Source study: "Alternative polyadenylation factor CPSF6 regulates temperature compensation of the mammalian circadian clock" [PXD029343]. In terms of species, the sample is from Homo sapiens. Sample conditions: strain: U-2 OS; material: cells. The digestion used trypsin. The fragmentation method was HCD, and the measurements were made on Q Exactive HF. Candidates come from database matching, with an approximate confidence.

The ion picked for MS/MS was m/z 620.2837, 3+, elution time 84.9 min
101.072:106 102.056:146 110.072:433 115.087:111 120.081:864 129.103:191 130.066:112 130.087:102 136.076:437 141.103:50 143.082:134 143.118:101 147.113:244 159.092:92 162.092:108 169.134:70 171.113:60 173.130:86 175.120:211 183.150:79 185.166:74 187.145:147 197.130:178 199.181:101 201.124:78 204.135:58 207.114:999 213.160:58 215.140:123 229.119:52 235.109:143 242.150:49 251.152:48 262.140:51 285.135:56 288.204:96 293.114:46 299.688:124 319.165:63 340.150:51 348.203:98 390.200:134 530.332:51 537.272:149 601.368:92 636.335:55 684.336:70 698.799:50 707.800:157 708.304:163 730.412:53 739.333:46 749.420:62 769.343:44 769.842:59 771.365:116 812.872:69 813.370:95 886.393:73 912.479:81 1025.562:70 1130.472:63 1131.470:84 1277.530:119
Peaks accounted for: 147.113 is y1; 262.140 is y2; 319.165 is y3; 390.200 is y4; 537.272 is y5; 684.336 is y6; 771.365 is y7; 886.393 is y8; 1130.472 is y10; 1277.530 is y11; 707.800 is y12²⁺; 812.872 is y14²⁺; 235.109 is b2; 129.103 is y1-H2O; 130.087 is y1-NH3; 698.799 is y12-H2O²⁺; 207.114 is a2; 251.152 is internal LH; 285.135 is internal HF; 348.203 is internal PLH; 102.056 is Imm-E; 110.072 is Imm-H; 120.081 is Imm-F; 708.304 is y12²⁺+i; 813.370 is y14²⁺+i; 1131.470 is y10+i
Peptide candidates:
#1 SFPLHFDEN[+0.9840]SFFAGDK [98%]
Mods: deamidation on N9
Elemental formula: C87H115N19O27
Backbone bonds with an ion: 12 of 15
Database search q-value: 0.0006
Neutral mass: 1857.829 Da